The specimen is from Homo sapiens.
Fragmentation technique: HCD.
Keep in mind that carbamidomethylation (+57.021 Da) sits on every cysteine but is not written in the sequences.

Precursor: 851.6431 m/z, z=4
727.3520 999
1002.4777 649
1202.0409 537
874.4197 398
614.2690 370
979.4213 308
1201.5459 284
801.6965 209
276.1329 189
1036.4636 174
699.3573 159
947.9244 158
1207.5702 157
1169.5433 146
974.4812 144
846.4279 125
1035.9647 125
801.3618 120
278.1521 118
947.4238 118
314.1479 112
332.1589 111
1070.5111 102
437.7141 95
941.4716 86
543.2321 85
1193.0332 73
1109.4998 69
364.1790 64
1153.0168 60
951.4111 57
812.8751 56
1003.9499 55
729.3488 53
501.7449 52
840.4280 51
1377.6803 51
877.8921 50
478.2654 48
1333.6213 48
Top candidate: RCPEALFQPSFLGM(ox)ESCGIHETTFNSIMK
Confidence in the match: secure
Not ruled out: none in contention
Elemental formula: C147H227N39O46S4 | Theoretical neutral mass: 3402.5505 Da | Matched intensity: 97% | Observed mass: 3402.543 Da | Order not fixed by the main ion series: R1-E4, G13-E15, S16-C17, G18-I19, T23-N25, S26-I27, M28-K29
Peak annotations:
internal FQ: 276.1329
y2+: 278.1521
internal PSF-H2O: 314.1479
internal PSF: 332.1589
b6++: 364.1790
b7++: 437.7141
y4+: 478.2654
b8++: 501.7449
b4+: 543.2321
b5+: 614.2690
a6+: 699.3573
b6+: 727.3520
y21+++: 801.3618
y21+++ iso1: 801.6965
y14++: 812.8751
y7+: 840.4280
a7+: 846.4279
b7+: 874.4197
y8+: 941.4716
y17-CH4SO++: 947.4238
y17-CH4SO++ iso1: 947.9244
a8+: 974.4812
y17++: 979.4213
b8+: 1002.4777
y18++: 1035.9647
y18++ iso1: 1036.4636
y9+: 1070.5111
y19++: 1109.4998
y20++: 1153.0168
b10-NH3+: 1169.5433
y21-NH3++: 1193.0332
y21++: 1201.5459
y21++ iso1: 1202.0409
y10+: 1207.5702
b11+: 1333.6213
y12+: 1377.6803